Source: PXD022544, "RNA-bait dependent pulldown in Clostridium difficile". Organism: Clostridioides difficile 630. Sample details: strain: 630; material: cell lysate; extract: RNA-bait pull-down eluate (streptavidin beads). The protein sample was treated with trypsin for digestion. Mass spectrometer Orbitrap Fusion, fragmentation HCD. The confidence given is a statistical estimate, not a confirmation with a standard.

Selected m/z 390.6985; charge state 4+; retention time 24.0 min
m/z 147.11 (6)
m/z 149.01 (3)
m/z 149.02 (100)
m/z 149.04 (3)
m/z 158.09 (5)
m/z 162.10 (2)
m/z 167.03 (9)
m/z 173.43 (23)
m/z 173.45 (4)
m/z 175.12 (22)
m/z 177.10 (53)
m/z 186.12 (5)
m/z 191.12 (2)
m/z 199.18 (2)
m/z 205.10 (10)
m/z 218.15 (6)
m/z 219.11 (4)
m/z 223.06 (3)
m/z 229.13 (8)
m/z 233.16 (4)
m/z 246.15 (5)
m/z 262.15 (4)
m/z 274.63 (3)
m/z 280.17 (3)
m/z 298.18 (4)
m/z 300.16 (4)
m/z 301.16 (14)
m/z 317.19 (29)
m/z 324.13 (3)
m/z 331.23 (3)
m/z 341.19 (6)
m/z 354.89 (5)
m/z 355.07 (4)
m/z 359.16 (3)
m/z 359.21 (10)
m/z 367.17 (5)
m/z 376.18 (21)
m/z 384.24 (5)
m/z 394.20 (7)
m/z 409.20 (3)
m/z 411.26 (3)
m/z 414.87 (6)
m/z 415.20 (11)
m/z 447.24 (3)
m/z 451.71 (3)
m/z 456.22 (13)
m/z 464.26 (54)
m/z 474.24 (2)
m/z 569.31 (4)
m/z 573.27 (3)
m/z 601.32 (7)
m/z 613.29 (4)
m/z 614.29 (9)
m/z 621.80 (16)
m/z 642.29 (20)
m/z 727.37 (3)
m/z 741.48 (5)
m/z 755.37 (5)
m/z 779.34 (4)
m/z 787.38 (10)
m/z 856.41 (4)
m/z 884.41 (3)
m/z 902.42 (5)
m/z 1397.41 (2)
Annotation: {"175.12": "y1", "246.15": "y2", "317.19": "y3", "464.26": "y4", "601.32": "y5", "301.16": "y5²⁺", "787.38": "y7", "394.20": "y7²⁺", "902.42": "y8", "451.71": "y8²⁺", "573.27": "y10²⁺", "621.80": "y11²⁺", "414.87": "y11³⁺", "205.10": "b2", "415.20": "b11³⁺", "158.09": "y1-NH3", "229.13": "y2-NH3", "300.16": "y3-NH3", "447.24": "y4-NH3", "884.41": "y8-H2O", "755.37": "b7-H2O", "613.29": "b11-H2O²⁺", "177.10": "a2", "191.12": "int. FA-CO", "219.11": "int. FA", "280.17": "int. LPS-H2O", "298.18": "int. LPS", "324.13": "int. GEH", "341.19": "int. PSR", "456.22": "int. PSRD", "642.29": "int. PSRDGE"}
Suggested sequence: GFLPSRDGEHFAAR (prob. 99%)
PTMs: none; Chemical formula: C69H102N22O20; Error: +0.5 ppm; Cleavages seen: 10 of 13; From protein: Nitrite and sulfite reductase subunit (CD630_17960, Q187A4); Protein positions: 16-29; Measured neutral mass: 1558.765 Da; Order taken from the database: G1-F2, S5-R6, G8-E9